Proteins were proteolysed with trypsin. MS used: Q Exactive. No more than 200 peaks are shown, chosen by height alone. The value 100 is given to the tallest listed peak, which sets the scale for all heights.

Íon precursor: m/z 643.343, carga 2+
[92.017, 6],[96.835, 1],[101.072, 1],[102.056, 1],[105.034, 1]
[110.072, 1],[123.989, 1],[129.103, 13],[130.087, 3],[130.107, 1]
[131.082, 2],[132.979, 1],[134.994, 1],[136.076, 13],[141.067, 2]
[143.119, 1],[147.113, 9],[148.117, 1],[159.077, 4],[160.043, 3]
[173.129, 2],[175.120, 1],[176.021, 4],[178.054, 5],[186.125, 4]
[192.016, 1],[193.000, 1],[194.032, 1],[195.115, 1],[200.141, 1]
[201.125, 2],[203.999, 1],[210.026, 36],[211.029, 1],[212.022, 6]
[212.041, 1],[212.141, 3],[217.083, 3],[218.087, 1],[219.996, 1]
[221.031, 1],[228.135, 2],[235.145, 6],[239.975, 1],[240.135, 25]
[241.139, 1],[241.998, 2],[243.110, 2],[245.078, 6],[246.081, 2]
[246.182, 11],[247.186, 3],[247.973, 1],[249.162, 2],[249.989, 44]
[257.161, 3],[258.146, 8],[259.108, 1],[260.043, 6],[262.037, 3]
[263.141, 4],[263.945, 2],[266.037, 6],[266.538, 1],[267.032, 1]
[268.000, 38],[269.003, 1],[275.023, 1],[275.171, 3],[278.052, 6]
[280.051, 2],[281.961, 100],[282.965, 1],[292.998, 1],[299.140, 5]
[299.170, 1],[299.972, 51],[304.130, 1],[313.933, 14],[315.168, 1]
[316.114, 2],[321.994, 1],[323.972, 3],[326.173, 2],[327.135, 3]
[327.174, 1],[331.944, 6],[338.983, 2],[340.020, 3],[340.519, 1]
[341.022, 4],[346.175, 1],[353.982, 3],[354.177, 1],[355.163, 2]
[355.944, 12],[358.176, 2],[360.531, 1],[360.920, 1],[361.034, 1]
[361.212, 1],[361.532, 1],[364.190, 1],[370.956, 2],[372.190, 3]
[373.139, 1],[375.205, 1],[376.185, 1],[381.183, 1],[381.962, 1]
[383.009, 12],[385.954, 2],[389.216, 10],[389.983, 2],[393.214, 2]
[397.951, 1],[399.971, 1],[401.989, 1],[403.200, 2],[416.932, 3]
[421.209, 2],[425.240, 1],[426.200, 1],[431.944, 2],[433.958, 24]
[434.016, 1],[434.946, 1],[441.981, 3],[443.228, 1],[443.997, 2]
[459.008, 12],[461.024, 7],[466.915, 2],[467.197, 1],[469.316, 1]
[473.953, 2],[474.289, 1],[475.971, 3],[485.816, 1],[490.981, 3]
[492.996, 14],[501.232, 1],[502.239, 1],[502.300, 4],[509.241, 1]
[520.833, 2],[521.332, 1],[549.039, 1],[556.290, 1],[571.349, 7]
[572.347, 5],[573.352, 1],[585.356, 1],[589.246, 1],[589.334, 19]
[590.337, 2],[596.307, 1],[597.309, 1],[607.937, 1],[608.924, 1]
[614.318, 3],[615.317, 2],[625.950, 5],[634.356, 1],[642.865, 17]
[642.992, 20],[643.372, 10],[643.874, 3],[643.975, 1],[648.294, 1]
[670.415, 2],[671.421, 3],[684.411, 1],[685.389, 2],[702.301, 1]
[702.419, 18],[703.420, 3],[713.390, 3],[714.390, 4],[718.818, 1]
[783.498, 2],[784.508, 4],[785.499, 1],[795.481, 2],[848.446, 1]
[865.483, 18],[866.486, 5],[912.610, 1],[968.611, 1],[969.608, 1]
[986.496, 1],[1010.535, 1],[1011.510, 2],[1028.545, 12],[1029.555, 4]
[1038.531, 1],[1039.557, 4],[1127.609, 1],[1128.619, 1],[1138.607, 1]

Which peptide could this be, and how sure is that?
GTVYYISLNQK, 99%

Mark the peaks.
101.072 → Q immonium
129.103 → y1-H2O
130.087 → y1-NH3
130.107 → y1-H2O M+1
131.082 → a2
136.076 → Y immonium
141.067 → b2-H2O
147.113 → y1
148.117 → y1 M+1
159.077 → b2
240.135 → b3-H2O
241.139 → b3-H2O M+1
257.161 → y2-H2O
258.146 → b3
275.171 → y2
315.168 → internal SLN
346.175 → internal TVY-H2O
364.190 → internal TVY
372.190 → y3-NH3
389.216 → y3
393.214 → a4
403.200 → b4-H2O
421.209 → b4
443.228 → internal SLNQ
502.300 → y4
589.334 → y5
590.337 → y5 M+1
684.411 → y6-H2O
685.389 → y6-NH3
702.419 → y6
703.420 → y6 M+1
848.446 → y7-NH3
865.483 → y7
866.486 → y7 M+1
1010.535 → y8-H2O
1011.510 → b9
1028.545 → y8
1029.555 → y8 M+1
1127.609 → y9
1128.619 → y9 M+1
Looks chimeric with: DEAGKLVPLDVK/2 at m/z 642.36, with b2 245.078, y2 246.182, b3 316.114, y3 361.212, b4 373.139, b5 501.232, y5 571.349, b6 614.318, y6 670.415, b7 713.390, y7 783.498